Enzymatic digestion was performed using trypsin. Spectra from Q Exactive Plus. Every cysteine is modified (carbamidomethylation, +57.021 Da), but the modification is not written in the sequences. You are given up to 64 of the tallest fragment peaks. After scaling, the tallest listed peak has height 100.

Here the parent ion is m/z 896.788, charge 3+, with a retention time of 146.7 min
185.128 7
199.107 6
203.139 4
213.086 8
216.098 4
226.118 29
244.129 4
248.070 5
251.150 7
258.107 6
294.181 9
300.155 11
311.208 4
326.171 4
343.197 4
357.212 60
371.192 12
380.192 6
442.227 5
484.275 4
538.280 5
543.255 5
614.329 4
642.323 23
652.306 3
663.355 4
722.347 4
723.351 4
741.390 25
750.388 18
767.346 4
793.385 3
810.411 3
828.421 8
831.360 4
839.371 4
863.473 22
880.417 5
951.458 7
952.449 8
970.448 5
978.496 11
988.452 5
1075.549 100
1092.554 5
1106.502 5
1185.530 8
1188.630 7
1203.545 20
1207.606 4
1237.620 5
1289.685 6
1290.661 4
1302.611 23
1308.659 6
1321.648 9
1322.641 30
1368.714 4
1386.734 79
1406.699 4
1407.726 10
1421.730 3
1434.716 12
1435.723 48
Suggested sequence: LHEYVVSCSQVPTLPDISFNLGGR
Confidence: secure, 99%
Not ruled out: none in contention
Modified residues: only the fixed ones; Calculated mass: 2687.3377 Da; Matched intensity: 55%; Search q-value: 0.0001; Observed mass: 2687.342 Da; Order not shown by the fragments: L1-H2, S9-Q10, F19-R24
Matched peaks:
185.128 7 ?
199.107 6 internal-PT
203.139 4 ?
213.086 8 internal-PD
216.098 4 internal-SQ
226.118 29 ?
244.129 4 ?
248.070 5 internal-SC
251.150 7 b2
258.107 6 ?
294.181 9 ?
300.155 11 ?
311.208 4 ?
326.171 4 internal-LPD
343.197 4 ?
357.212 60 ?
371.192 12 ?
380.192 6 b3
442.227 5 ?
484.275 4 ?
538.280 5 y10++
543.255 5 b4
614.329 4 a5
642.323 23 b5
652.306 3 ?
663.355 4 y6
722.347 4 ?
723.351 4 ?
741.390 25 b6
750.388 18 y7
767.346 4 ?
793.385 3 ?
810.411 3 b7-H2O
828.421 8 b7
831.360 4 ?
839.371 4 ?
863.473 22 y8
880.417 5 ?
951.458 7 ?
952.449 8 ?
970.448 5 b8-H2O
978.496 11 y9
988.452 5 b8
1075.549 100 y10
1092.554 5 ?
1106.502 5 ?
1185.530 8 b10-H2O
1188.630 7 y11
1203.545 20 b10
1207.606 4 ?
1237.620 5 ?
1289.685 6 y12
1290.661 4 ?
1302.611 23 b11
1308.659 6 ?
1321.648 9 ?
1322.641 30 ?
1368.714 4 y13-H2O
1386.734 79 y13
1406.699 4 ?
1407.726 10 ?
1421.730 3 ?
1434.716 12 ?
1435.723 48 ?